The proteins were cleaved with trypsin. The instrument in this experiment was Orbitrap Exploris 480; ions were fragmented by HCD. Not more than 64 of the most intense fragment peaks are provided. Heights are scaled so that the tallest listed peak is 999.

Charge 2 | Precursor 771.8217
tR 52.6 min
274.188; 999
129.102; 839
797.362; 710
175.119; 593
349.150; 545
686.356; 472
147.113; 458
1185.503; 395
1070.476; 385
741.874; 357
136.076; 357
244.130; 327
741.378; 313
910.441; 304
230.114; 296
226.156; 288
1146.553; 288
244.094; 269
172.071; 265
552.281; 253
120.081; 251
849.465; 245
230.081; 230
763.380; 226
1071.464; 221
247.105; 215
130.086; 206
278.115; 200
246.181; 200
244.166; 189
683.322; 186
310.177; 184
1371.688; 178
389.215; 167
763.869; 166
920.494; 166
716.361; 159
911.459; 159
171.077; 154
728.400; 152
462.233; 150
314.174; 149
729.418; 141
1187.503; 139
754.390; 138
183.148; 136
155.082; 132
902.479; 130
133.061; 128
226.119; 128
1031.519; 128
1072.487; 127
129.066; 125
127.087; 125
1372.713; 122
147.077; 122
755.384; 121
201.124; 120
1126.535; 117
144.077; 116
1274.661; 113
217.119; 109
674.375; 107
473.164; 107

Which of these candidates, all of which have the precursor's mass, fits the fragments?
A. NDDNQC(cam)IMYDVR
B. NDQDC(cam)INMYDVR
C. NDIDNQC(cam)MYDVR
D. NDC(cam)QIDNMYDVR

The answer is NDQDC(cam)INMYDVR, option B. Matches among the b and y ions: 6 for A, 11 for B, 6 for C and 7 for D.

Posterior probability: 99%
Peak assignments:
274.188: y2
797.362: y6
175.119: y1
1185.503: y9
1070.476: y8
136.076: imm. Y
910.441: y7
552.281: y4
230.081: b2
683.322: y5
389.215: y3
473.164: b4